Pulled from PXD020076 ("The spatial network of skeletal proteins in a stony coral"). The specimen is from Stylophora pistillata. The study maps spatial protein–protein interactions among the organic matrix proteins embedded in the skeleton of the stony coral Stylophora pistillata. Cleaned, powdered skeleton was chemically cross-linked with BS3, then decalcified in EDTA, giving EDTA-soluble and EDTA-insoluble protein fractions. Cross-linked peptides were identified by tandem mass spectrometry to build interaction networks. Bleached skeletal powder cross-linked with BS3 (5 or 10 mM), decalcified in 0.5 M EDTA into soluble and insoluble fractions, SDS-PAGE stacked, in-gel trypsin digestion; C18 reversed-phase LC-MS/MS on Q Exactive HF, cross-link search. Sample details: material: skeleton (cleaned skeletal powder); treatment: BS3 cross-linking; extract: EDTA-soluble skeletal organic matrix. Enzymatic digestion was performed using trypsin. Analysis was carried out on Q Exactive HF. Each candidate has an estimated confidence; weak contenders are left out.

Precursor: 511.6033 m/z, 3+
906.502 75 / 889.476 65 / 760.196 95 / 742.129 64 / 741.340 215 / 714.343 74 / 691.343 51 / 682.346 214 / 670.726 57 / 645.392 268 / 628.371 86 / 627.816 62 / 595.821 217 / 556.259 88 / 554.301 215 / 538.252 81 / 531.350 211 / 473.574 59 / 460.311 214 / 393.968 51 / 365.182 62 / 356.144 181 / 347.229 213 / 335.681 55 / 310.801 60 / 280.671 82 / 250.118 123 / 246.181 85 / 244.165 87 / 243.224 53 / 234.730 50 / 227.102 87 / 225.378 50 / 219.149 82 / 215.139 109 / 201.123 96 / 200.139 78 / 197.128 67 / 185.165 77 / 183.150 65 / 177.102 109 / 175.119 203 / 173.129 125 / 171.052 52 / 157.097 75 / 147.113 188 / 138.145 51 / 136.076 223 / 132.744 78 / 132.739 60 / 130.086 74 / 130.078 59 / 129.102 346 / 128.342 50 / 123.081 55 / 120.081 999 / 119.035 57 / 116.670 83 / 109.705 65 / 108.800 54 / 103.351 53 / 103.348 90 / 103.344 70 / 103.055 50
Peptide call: VPEETAGGFNAITVK [99%]
PTMs: none; Elemental formula: C68H109N17O23; Calculated monoisotopic mass: 1531.7882 Da; Matched intensity: 46%; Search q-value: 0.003; Source protein: Protocadherin Fat 4 (FAT4, A0A2B4T2G2); Residues whose order the peaks leave open: V1-P2, E3-T5
Interpreted peaks: 120.081 is imm F, 129.102 is y1-H2O, 130.086 is y1-NH3, 147.113 is y1, 197.128 is b2, 246.181 is y2, 347.229 is y3, 356.144 is int PEE, 460.311 is y4, 531.350 is y5, 538.252 is b5-H2O, 556.259 is b5, 628.371 is y6-NH3, 645.392 is y6, 741.340 is b8, 889.476 is y9-NH3, 906.502 is y9